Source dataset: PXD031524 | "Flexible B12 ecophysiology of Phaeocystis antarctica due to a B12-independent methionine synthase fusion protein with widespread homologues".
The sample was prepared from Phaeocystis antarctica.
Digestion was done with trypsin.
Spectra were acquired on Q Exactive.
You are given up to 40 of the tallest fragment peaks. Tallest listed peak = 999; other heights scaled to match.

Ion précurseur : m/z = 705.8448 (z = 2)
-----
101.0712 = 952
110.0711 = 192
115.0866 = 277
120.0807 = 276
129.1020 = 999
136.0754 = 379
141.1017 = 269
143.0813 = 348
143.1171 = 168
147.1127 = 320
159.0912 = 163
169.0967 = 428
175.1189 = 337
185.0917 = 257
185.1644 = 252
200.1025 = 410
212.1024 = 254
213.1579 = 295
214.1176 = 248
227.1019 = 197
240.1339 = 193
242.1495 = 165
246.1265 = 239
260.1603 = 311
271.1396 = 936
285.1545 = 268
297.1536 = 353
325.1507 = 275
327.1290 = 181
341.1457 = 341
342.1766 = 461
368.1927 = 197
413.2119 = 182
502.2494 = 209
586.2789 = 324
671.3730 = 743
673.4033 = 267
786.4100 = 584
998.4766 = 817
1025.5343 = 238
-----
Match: AAQAAPDDPENLAK
How sure: almost certain, 99%
Other candidates: none close
Chemical formula: C59H95N17O23
Calculated mass: 1409.6787 Da
Error: -2.6 ppm
Intensity explained: 49%
Bond coverage: 6 of 13
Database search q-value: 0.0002
Precursor neutral mass: 1409.675 Da
Stretches of unproven order: P6-D8, P9-A13
Fragment ions: y1-H2O 129.1020 | immonium Q 101.0712 | b3 271.1396 | y9 998.4766 | y6 671.3730 | b4 342.1766 | b2 143.0813 | internal-PEN 341.1457 | y1 147.1127 | a2 115.0866 | b4-NH3 325.1507 | internal-QAAP 368.1927 | internal-AAP 240.1339 | b5 413.2119